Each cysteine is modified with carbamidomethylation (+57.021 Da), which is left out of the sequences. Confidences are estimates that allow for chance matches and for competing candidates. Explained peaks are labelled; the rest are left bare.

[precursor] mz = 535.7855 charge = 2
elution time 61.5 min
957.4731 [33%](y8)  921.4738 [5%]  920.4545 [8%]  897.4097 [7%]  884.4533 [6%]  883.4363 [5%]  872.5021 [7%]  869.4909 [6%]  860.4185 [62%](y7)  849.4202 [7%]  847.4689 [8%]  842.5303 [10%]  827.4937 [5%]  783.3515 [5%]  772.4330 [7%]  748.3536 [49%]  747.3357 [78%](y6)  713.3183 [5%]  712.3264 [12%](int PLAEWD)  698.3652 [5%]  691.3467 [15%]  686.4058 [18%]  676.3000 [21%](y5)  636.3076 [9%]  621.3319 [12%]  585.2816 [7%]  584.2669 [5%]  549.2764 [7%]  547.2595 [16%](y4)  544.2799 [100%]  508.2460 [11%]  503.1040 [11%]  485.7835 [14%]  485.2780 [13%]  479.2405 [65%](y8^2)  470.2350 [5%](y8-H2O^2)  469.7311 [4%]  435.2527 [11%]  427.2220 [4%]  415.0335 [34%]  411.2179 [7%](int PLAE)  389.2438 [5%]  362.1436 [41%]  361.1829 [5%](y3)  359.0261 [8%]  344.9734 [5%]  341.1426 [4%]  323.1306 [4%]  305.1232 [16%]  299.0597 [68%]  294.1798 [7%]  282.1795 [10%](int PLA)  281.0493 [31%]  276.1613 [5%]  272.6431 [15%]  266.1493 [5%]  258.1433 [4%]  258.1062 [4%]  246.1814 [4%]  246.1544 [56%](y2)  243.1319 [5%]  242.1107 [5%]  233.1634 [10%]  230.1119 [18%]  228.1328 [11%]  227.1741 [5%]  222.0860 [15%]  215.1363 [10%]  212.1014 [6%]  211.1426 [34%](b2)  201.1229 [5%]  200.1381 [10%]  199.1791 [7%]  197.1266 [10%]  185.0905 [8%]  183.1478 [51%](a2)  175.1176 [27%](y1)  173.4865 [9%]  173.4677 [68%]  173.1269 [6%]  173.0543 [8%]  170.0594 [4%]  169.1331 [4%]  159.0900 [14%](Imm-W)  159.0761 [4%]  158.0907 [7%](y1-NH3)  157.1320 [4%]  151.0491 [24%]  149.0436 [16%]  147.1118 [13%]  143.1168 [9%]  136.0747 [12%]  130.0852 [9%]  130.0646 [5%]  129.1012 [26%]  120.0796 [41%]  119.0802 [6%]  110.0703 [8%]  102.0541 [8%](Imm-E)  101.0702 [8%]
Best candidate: IPLAEWDAR
Certainty: near certain
Monoisotopic mass: 1069.5556 Da
Matched intensity: 33%
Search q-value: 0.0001
Source protein: Cytochrome b-c1 complex subunit mitochondrial (ROHU_021882, A0A498MT42)
Taxon: Labeo rohita

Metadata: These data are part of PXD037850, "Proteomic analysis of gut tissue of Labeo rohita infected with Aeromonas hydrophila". The sample analysed here came from Labeo rohita. Conditions of this sample: material: intestine tissue; treatment: vehicle (PBS injection); time: 48 hours post infection. enzyme=trypsin. Fragmentation by HCD; spectra measured on Orbitrap Fusion.